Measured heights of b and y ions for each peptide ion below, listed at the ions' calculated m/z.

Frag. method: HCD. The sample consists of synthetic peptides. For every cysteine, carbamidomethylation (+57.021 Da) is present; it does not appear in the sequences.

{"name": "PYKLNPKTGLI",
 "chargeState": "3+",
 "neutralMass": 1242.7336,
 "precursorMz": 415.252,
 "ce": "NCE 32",
 "peak_list": [[132.102,93,"y1"],[195.113,3,"b3++"],[245.186,100,"y2"],[261.123,26,"b2"],[302.207,9,"y3"],[314.705,4,"y6++"],[389.218,35,"b3"],[421.250,9,"b7++"],[471.774,2,"b8++"],[492.316,5,"y9++"],[500.285,13,"b9++"],[502.302,79,"b4"],[531.350,7,"y5"],[556.827,9,"b10++"],[573.848,4,"y10++"],[616.345,28,"b5"],[628.403,25,"y6"],[713.398,7,"b6"],[742.446,6,"y7"],[841.493,3,"b7"],[855.530,5,"y8"],[999.562,4,"b9"]]}

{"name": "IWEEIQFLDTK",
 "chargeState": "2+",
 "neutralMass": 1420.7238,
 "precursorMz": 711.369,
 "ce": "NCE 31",
 "peak_list": [[147.113,4,"y1"],[248.160,23,"y2"],[300.171,49,"b2"],[363.187,20,"y3"],[429.213,9,"b3"],[476.271,16,"y4"],[558.256,11,"b4"],[623.340,28,"y5"],[654.827,4,"y10++"],[751.398,24,"y6"],[864.483,26,"y7"],[946.467,1,"b7"],[993.525,41,"y8"],[1122.568,100,"y9"],[1308.647,15,"y10"]]}

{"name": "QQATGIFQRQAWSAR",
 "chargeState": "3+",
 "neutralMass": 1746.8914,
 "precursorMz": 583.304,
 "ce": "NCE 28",
 "peak_list": [[175.119,4,"y1"],[257.124,7,"b2"],[437.736,11,"y7++"],[501.765,14,"y8++"],[519.267,11,"y4"],[575.299,79,"y9++"],[590.305,4,"y5"],[631.841,18,"y10++"],[660.352,93,"y11++"],[710.876,64,"y12++"],[746.383,100,"b7"],[810.424,7,"y14++"]]}

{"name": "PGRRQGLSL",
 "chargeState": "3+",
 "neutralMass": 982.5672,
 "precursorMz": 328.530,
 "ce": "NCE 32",
 "peak_list": [[132.102,47,"y1"],[155.081,3,"b2"],[219.134,12,"y2"],[234.146,12,"b4++"],[298.175,9,"b5++"],[311.183,3,"b3"],[326.686,100,"b6++"],[383.228,31,"b7++"],[426.744,16,"b8++"],[443.764,4,"y8++"],[467.284,4,"b4"],[652.364,9,"b6"]]}

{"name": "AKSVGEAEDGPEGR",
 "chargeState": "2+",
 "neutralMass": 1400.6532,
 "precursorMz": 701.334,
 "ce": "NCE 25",
 "peak_list": [[175.119,2,"y1"],[200.139,75,"b2"],[232.140,23,"y2"],[287.171,16,"b3"],[386.240,26,"b4"],[443.261,7,"b5"],[458.236,8,"y4"],[508.718,1,"y10++"],[515.257,100,"y5"],[572.304,19,"b6"],[601.768,11,"y12++"],[630.284,22,"y6"],[643.341,12,"b7"],[665.815,23,"y13++"],[759.327,26,"y7"],[772.384,12,"b8"],[830.364,38,"y8"],[887.411,62,"b9"],[944.432,2,"b10"],[959.406,16,"y9"],[1016.428,90,"y10"],[1115.496,26,"y11"],[1170.527,11,"b12"],[1202.528,98,"y12"]]}